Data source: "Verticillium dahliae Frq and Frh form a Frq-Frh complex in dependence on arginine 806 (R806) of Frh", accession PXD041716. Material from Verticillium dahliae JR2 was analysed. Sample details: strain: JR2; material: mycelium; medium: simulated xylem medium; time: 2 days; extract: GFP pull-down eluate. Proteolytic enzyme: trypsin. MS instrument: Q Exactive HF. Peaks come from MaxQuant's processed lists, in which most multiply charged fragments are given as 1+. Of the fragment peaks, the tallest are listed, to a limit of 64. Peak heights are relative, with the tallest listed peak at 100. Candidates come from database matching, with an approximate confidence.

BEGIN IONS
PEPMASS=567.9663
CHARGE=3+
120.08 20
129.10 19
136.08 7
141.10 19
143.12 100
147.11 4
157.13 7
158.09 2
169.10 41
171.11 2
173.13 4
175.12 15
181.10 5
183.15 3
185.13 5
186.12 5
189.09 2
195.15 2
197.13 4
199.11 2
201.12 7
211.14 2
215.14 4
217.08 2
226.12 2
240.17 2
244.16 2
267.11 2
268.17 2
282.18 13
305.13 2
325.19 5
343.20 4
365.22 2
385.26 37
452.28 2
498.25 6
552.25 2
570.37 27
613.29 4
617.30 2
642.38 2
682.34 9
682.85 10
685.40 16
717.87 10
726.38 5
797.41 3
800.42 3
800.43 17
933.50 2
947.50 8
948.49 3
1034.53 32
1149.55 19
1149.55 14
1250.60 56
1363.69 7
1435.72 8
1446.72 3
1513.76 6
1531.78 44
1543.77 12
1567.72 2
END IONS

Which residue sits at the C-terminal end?
Residue: arginine (R).

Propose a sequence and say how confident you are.
1. [Carbamidomethyl]-IPALTDSFDDGKPIR | highly likely, 85%
2. something unlisted | less likely, 15%

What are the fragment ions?
- a1, 143.12
- y11, 1250.60
- y14, 1531.78
- internal PA, 169.10
- y3, 385.26
- y9, 1034.53
- y5, 570.37
- imm. F, 120.08
- internal PA-CO, 141.10
- y7, 800.43
- y6, 685.40
- y1, 175.12
- y10, 1149.55
- internal PAL, 282.18
- y13++, 717.87
- y12++ 13C, 682.85
- y12++, 682.34
- y8, 947.50
- y12, 1363.69
- internal AL-CO, 157.13
- y14-H2O, 1513.76
- internal PALTD, 498.25
- internal GK, 186.12
- internal AL, 185.13
- internal LT-H2O, 197.13
- y6++, 343.20
- internal LT, 215.14
- internal PI-CO, 183.15
- internal TD, 217.08
- b2, 268.17
- internal PI, 211.14
- a2, 240.17
- b1, 171.11
- internal TD-CO, 189.09
- y1-NH3, 158.09
- b4, 452.28

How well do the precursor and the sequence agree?
The theoretical m/z is 567.9651, which gives an error of +2.2 ppm.

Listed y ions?
y1, y3, y5, y6, y7, y8, y9, y10, y11, y12, y13 and y14.

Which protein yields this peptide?
Glutathione S-transferase GstA (BJF96_g10064, A0A2J8D5A3), residues 58 to 72.

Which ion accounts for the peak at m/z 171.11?
Ion: b1. m/z: 171.11. Corresponds to the first residue (I), charge 1+.